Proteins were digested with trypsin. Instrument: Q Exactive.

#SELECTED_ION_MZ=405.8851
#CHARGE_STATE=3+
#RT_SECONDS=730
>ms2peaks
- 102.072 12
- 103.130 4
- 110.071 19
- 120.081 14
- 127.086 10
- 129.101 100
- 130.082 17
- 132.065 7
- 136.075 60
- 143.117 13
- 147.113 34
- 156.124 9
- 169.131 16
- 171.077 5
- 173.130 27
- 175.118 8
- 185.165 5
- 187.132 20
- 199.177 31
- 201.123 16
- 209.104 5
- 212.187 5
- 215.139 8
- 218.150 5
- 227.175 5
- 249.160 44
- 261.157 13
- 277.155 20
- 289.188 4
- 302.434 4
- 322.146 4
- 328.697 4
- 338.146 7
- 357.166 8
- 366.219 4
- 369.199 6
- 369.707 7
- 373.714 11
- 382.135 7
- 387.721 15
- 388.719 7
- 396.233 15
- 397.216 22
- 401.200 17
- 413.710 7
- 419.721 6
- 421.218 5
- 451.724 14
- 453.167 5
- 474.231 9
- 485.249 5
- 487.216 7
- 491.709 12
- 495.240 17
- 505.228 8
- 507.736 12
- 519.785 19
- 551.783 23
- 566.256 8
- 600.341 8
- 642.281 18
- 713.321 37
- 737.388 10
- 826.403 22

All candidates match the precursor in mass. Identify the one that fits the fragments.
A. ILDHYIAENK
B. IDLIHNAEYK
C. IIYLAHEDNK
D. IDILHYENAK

Answer: C (IIYLAHEDNK).

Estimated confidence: confident
Marked peaks: H immonium = 110.071 | y1-H2O = 129.101 | Y immonium = 136.075 | y1 = 147.113 | a2 = 199.177 | b2 = 227.175 | y2 = 261.157 | internal AHE = 338.146 | y6 2+ = 357.166 | internal HED = 382.135 | y7 2+ = 413.710 | internal YLAH = 485.249 | y4-H2O = 487.216 | y8 2+ = 495.240 | y4 = 505.228 | y9 2+ = 551.783 | y5 = 642.281 | y6 = 713.321 | y7 = 826.403